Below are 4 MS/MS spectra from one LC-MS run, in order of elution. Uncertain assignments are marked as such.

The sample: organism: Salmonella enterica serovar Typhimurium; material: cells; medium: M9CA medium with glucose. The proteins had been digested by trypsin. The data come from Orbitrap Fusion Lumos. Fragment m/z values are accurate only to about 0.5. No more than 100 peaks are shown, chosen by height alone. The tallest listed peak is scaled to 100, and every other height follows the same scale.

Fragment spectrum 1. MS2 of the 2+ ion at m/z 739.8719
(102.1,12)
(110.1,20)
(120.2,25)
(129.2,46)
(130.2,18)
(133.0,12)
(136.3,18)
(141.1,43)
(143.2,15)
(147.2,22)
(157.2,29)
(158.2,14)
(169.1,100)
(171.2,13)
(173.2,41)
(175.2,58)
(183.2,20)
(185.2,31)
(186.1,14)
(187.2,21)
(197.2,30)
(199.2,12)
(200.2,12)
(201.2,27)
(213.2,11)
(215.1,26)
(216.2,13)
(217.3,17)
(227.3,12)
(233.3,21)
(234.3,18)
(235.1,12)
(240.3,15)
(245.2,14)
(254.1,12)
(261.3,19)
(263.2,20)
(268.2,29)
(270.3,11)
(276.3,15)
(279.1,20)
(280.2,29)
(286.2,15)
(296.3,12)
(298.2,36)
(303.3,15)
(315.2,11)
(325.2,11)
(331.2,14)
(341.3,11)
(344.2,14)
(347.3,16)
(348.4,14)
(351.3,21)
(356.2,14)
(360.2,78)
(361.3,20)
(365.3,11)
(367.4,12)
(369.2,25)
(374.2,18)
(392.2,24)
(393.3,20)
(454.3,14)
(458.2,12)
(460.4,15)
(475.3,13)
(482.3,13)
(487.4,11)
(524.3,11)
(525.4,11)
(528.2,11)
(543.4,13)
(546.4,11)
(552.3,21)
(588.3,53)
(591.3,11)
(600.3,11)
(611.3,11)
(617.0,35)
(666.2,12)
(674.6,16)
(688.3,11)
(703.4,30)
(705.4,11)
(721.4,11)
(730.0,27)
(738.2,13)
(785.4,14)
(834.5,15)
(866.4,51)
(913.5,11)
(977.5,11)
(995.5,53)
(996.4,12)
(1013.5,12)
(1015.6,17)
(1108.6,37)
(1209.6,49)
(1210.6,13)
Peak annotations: [(175.2, "y_1"), (303.3, "y_3"), (360.2, "y_4"), (475.3, "y_5"), (588.3, "y_6"), (703.4, "y_7"), (866.4, "y_8"), (995.5, "y_9"), (1108.6, "y_10"), (1209.6, "y_11"), (169.1, "b_2"), (268.2, "b_3"), (369.2, "b_4"), (482.3, "b_5"), (611.3, "b_6"), (215.1, "y_2-NH3"), (286.2, "y_3-NH3"), (458.2, "y_5-NH3"), (977.5, "y_9-H2O"), (141.1, "a_2"), (240.3, "a_3"), (341.3, "a_4"), (454.3, "a_5"), (730.0, "p-H2O^2"), (361.3, "y_4 13C"), (996.4, "y_9 13C"), (1210.6, "y_11 13C")]
Possible peptides:
* APVTLEYDLDGAGR selected as M+2 (high, 99%)
Matched intensity: 40%

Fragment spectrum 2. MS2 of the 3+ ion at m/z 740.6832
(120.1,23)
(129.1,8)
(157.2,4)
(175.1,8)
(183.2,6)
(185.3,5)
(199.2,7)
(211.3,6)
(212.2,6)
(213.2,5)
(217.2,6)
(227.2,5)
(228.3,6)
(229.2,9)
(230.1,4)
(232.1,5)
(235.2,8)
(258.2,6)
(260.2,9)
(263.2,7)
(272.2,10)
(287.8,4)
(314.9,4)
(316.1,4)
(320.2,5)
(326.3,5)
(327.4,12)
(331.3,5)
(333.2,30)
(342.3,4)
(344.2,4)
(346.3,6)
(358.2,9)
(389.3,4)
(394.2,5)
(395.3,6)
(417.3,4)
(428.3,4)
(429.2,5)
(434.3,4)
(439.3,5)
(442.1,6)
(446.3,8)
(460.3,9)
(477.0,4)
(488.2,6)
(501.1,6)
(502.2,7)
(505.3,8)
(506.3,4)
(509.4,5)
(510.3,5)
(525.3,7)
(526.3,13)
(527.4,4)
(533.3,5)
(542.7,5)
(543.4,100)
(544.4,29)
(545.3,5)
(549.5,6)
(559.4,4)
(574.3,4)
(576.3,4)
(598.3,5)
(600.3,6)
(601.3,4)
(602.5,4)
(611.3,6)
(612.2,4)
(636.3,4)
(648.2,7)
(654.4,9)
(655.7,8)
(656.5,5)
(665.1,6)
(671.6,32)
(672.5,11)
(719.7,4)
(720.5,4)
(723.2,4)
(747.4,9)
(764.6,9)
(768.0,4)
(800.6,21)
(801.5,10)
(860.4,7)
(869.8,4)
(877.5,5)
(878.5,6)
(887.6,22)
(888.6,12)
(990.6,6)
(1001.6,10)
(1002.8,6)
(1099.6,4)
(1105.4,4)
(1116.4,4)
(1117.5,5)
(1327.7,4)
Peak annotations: [(333.2, "y_3"), (446.3, "y_4"), (543.4, "y_5"), (272.2, "y_5^2"), (671.6, "y_6"), (800.6, "y_7"), (887.6, "y_8"), (1001.6, "y_9"), (263.2, "b_2"), (320.2, "b_3"), (434.3, "b_4"), (505.3, "b_5"), (764.6, "b_7"), (877.5, "b_8"), (990.6, "b_9"), (157.2, "y_1-H2O"), (428.3, "y_4-H2O"), (526.3, "y_5-NH3"), (654.4, "y_6-NH3"), (648.2, "b_6-NH3"), (747.4, "b_7-NH3"), (235.2, "a_2"), (120.1, "immonium F"), (506.3, "b_5 13C"), (527.4, "y_5-NH3 13C"), (544.4, "y_5 13C"), (801.5, "y_7 13C"), (888.6, "y_8 13C")]
Possible peptides:
* FDGNAC[Carbamidomethyl]VLLNN[Deamidated]NSEQPIGTR (low, 50%)
* FDGNAC[Carbamidomethyl]VLLN[Deamidated]NNSEQPIGTR (very low, 20%)
* FDGNAC[Carbamidomethyl]VLLNNN[Deamidated]SEQPIGTR (very low, 15%)

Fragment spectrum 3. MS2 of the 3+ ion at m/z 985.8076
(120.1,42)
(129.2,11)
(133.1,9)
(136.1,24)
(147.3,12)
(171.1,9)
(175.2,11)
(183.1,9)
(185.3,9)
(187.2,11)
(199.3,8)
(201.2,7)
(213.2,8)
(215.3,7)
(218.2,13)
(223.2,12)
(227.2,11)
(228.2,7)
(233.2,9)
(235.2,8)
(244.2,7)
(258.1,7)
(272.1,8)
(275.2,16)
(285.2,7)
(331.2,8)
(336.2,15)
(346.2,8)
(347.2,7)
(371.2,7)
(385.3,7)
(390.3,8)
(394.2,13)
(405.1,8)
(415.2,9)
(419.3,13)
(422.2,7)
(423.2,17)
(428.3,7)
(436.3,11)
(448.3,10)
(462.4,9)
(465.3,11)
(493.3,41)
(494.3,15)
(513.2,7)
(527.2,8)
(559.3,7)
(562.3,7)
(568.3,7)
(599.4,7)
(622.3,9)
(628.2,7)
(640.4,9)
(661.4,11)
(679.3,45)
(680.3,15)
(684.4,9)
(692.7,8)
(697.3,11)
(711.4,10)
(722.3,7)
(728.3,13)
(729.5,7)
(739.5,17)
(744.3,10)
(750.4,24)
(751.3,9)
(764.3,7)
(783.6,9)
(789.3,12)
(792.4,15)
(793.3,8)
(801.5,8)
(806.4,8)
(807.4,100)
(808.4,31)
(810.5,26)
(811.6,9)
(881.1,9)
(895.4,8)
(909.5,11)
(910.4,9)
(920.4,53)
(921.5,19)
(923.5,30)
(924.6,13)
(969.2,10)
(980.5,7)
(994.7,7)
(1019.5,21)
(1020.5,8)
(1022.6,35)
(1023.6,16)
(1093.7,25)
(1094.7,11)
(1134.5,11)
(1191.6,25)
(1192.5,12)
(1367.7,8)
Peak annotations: [(147.3, "y_1"), (218.2, "y_2"), (436.3, "y_3"), (493.3, "y_4"), (622.3, "y_5"), (679.3, "y_6"), (750.4, "y_7"), (807.4, "y_8"), (920.4, "y_9"), (1019.5, "y_10"), (1134.5, "y_11"), (1191.6, "y_12"), (171.1, "b_2"), (739.5, "b_7"), (810.5, "b_8"), (923.5, "b_9"), (462.4, "b_9^2"), (1022.6, "b_10"), (1093.7, "b_11"), (1367.7, "b_14"), (684.4, "b_14^2"), (801.5, "b_16^2"), (969.2, "b_19^2"), (201.2, "y_2-NH3"), (789.3, "y_8-H2O"), (722.3, "b_7-NH3"), (711.4, "a_7"), (792.4, "b_8-H2O or b_16-H2O^2"), (120.1, "immonium F"), (136.1, "immonium Y"), (494.3, "y_4 13C"), (680.3, "y_6 13C"), (751.3, "y_7 13C"), (808.4, "y_8 13C"), (811.6, "b_8 13C"), (921.5, "y_9 13C"), (924.6, "b_9 13C"), (1020.5, "y_10 13C"), (1023.6, "b_10 13C"), (1094.7, "b_11 13C"), (1192.5, "y_12 13C")]
Possible peptides:
* IGLGNFHALVAC[Carbamidomethyl]GGFSYGDVLGAGEGW[Dioxidation]AK (fairly high, 90%)
Matched intensity: 61%

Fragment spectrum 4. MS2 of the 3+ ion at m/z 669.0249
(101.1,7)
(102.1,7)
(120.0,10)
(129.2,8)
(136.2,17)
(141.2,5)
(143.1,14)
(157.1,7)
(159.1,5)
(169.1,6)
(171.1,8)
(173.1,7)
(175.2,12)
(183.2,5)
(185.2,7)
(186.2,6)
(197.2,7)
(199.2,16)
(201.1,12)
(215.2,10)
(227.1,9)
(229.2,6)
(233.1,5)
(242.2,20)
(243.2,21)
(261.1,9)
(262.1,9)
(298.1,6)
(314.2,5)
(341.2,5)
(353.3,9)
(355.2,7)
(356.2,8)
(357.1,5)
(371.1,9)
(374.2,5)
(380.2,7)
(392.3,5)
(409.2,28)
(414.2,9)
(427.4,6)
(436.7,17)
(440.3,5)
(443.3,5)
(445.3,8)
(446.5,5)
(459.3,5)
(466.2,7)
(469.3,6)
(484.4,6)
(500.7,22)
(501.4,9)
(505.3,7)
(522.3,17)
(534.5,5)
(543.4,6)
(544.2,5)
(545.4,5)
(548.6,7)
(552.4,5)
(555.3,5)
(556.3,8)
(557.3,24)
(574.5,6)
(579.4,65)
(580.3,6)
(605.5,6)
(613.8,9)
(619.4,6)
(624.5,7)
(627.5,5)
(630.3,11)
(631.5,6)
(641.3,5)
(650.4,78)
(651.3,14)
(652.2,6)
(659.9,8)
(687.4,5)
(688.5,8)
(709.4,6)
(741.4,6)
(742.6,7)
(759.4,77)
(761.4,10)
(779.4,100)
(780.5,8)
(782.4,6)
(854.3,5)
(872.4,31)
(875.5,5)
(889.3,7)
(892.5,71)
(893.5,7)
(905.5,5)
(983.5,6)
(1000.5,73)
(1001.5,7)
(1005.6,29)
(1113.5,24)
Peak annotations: [(175.2, "y_1"), (262.1, "y_2"), (409.2, "y_3"), (522.3, "y_4"), (579.4, "y_5"), (650.4, "y_6"), (779.4, "y_7"), (892.5, "y_8"), (1005.6, "y_9"), (688.5, "y_12^2"), (414.2, "b_3"), (630.3, "b_5"), (759.4, "b_6"), (380.2, "b_6^2"), (872.4, "b_7"), (436.7, "b_7^2"), (1000.5, "b_8"), (500.7, "b_8^2"), (1113.5, "b_9"), (557.3, "b_9^2"), (613.8, "b_10^2"), (742.6, "b_13^2"), (157.1, "y_1-H2O"), (505.3, "y_4-NH3"), (761.4, "y_7-H2O"), (120.0, "immonium F"), (580.3, "y_5 13C"), (651.3, "y_6 13C"), (780.5, "y_7 13C"), (893.5, "y_8 13C"), (1001.5, "b_8 13C")]
Possible peptides:
* K[Carbamidomethyl]DLSEELQILEAGLFSR (medium, 70%)